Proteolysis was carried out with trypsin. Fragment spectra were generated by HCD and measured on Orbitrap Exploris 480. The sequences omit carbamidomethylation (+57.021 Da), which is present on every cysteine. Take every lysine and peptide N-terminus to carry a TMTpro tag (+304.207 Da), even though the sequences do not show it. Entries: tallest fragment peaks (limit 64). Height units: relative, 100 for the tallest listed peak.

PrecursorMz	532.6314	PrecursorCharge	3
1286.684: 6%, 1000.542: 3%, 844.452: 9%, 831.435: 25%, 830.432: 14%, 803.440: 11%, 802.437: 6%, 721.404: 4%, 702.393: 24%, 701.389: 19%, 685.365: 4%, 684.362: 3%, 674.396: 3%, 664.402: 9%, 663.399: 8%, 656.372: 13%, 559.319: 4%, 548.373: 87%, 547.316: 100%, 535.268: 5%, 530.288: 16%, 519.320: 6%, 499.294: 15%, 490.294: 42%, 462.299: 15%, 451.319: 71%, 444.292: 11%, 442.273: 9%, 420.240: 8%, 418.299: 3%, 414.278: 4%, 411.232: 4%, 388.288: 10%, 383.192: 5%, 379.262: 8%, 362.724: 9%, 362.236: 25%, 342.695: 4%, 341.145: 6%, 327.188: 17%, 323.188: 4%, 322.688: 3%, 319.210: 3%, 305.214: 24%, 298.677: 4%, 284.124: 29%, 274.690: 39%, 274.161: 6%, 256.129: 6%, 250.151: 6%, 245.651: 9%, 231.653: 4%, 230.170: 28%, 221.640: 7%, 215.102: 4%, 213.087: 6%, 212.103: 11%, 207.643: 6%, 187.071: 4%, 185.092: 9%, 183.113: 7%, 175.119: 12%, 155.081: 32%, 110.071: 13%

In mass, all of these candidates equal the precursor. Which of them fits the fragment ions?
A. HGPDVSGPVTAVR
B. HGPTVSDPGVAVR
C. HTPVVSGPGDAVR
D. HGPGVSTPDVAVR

Best fit: D

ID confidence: 0.99
Peak assignments: 175.119 is y1, 444.292 is y4, 559.319 is y5, 656.372 is y6, 844.452 is y8, 1000.542 is y10, 442.273 is b1, 221.640 is b1^2, 499.294 is b2, 250.151 is b2^2, 298.677 is b3^2, 327.188 is b4^2, 420.240 is b6^2, 411.232 is b6-H2O^2, 414.278 is a1, 110.071 is imm H, 305.214 is intact tag
Looks chimeric with: GQGPGEVDPK [z=3] - 451.319 is y1, 490.294 is b2, 547.316 is b3, 548.373 is y2, 663.399 is y3, 701.389 is b5, 830.432 is b6